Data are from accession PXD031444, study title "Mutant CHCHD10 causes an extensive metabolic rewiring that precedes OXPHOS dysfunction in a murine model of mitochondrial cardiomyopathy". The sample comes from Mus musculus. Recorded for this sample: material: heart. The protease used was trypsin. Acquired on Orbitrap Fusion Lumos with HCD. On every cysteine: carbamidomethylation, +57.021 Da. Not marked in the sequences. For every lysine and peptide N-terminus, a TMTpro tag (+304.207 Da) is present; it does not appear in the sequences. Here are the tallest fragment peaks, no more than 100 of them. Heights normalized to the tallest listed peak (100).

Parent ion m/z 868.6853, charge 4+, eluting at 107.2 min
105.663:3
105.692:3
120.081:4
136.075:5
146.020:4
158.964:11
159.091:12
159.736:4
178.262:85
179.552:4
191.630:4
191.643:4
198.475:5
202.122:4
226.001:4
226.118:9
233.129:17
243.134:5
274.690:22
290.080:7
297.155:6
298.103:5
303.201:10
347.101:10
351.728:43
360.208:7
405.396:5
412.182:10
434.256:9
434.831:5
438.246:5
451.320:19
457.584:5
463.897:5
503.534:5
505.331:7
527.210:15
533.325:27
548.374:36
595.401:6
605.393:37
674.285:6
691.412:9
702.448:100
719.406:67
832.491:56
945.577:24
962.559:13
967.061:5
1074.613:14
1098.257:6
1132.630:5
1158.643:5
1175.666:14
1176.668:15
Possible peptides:
* EVWLLETPQADDFWCEGEPYPGPK [99%]
Chemical formula: C148[13C]14H233N31[15N]4O47S
Error: +3.8 ppm
Intensity explained: 72%
Bond coverage: 12 of 23
Protein: 2-aminoethanethiol dioxygenase (Ado, Q6PDY2)
Position in protein: 230-253
Taxon: Mus musculus
Observed mass: 3470.712 Da
Residues the ladder does not order: P8-E18, P19-Y20
Peak annotations: 451.32 -> y1, 548.37 -> y2, 274.69 -> y2^2, 605.39 -> y3, 303.20 -> y3^2, 702.45 -> y4, 351.73 -> y4^2, 962.56 -> y6, 434.26 -> b1, 533.33 -> b2, 719.41 -> b3, 832.49 -> b4, 945.58 -> b5, 1074.61 -> b6, 1175.67 -> b7, 505.33 -> a2, 691.41 -> a3, 226.12 -> internal-PQ, 243.13 -> internal-LE, 290.08 -> internal-CE, 297.16 -> internal-PQA, 347.10 -> internal-CEG, 412.18 -> internal-PQAD, 527.21 -> internal-PQADD, 120.08 -> F immonium, 136.08 -> Y immonium, 159.09 -> W immonium, 1176.67 -> b7 isotope